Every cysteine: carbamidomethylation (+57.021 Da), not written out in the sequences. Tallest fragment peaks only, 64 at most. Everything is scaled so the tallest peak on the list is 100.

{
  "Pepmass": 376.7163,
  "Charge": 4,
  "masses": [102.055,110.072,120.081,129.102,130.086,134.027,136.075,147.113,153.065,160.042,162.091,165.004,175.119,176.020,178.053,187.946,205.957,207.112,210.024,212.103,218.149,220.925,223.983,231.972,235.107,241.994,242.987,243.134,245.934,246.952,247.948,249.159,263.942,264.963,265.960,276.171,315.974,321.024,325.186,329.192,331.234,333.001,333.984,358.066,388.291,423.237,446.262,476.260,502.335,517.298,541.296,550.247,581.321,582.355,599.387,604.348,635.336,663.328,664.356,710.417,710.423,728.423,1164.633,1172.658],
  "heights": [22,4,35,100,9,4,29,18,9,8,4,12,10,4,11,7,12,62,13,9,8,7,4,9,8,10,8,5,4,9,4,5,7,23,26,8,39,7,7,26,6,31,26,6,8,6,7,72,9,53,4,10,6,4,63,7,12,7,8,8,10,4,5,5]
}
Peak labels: 147.11 -> y(1) +K; 388.29 -> y(3) +LK; 502.34 -> y(4) +N; 599.39 -> y(5) +P; 728.42 -> y(6) +E; 663.33 -> b(5); 129.10 -> y(1)-H2O; 130.09 -> y(1)-NH3; 582.36 -> y(5)-NH3; 710.42 -> y(6)-H2O; 541.30 -> y(9)-H2O++; 249.16 -> a(2); 635.34 -> a(5); 102.06 -> imm E; 136.08 -> imm Y
Possible peptides: {"LYKEEIEPNLKK": "99%"}
Modifications: none | Calculated monoisotopic mass: 1502.8344 Da | Error: +1.1 ppm | Bond coverage: 6 of 11 | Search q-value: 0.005

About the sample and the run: Peptides were produced with trypsin as the protease. Fragment peaks have been charge-reduced to 1+ wherever their charge could be determined.